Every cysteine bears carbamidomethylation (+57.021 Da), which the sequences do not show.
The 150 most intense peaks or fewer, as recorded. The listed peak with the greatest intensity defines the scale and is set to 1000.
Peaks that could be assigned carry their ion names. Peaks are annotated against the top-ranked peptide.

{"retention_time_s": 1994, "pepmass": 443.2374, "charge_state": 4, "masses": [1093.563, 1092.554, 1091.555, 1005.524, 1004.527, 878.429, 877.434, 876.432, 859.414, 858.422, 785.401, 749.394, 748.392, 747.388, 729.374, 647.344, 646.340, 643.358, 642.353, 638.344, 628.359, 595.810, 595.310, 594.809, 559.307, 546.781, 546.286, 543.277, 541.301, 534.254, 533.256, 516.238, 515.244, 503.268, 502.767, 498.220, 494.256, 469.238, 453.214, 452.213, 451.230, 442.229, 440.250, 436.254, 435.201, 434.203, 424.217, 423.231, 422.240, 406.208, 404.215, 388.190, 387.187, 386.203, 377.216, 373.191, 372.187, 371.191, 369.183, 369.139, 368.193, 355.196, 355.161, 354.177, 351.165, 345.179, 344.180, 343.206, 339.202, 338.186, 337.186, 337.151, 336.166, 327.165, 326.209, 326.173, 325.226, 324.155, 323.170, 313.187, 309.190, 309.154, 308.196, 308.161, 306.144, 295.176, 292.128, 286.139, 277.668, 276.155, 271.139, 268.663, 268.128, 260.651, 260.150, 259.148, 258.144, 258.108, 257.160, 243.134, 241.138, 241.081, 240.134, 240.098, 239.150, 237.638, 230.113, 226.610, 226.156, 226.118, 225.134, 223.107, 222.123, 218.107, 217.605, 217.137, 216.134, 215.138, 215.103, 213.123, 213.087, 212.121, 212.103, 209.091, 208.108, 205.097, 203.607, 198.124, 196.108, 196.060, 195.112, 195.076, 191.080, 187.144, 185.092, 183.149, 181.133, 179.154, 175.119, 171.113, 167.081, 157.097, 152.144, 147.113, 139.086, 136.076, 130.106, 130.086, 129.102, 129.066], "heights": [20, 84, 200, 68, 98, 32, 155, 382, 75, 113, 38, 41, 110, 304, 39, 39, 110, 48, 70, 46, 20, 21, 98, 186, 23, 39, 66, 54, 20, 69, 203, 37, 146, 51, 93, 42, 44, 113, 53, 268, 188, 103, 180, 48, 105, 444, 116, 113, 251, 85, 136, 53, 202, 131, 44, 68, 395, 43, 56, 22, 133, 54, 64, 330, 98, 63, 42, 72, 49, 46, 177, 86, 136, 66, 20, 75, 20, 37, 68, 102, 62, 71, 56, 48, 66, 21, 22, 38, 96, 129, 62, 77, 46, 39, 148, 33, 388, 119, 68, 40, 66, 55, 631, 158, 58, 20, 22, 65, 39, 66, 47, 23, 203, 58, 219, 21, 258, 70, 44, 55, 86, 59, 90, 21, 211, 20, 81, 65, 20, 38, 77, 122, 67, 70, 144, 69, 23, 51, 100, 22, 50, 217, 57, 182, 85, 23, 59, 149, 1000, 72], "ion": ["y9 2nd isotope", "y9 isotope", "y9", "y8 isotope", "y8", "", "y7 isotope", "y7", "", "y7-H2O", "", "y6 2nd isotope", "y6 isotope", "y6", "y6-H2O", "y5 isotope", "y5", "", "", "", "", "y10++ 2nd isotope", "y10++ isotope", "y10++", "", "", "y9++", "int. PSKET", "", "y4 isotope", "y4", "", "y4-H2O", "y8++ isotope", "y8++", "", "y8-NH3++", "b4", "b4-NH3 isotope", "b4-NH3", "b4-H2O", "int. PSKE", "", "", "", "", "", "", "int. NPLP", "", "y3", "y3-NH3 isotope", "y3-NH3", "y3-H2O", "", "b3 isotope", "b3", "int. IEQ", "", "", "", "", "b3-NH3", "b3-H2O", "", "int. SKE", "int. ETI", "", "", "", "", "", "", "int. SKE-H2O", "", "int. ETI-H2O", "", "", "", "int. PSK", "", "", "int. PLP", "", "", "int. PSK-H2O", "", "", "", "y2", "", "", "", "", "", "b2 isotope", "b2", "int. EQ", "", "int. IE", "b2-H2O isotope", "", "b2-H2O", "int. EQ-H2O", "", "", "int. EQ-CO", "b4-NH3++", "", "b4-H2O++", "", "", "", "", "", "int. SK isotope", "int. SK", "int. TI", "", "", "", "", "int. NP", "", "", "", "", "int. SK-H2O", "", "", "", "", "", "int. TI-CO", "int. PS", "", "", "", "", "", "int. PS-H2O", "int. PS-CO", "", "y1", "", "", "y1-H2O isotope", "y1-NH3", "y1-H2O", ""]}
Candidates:
1. EKNPLPSKETIEQEK | near certain, 99%
Molecular formula: C76H128N20O28
Precursor error: -0.1 ppm
Share of listed intensity explained: 63%
Backbone bonds with an ion: 13 of 14
Observed mass: 1768.920 Da
Order not fixed by the main ion series: E1-K2

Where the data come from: Organism(s): Homo sapiens. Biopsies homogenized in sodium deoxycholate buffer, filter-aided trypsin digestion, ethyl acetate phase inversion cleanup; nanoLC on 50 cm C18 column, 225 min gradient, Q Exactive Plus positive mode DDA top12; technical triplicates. The sample: material: colon mucosa biopsy; clinical group: rheumatoid arthritis, gastrointestinal healthy; method: label-free LC-MS/MS, Q Exactive Plus, positive DDA. The data were collected using HCD fragmentation.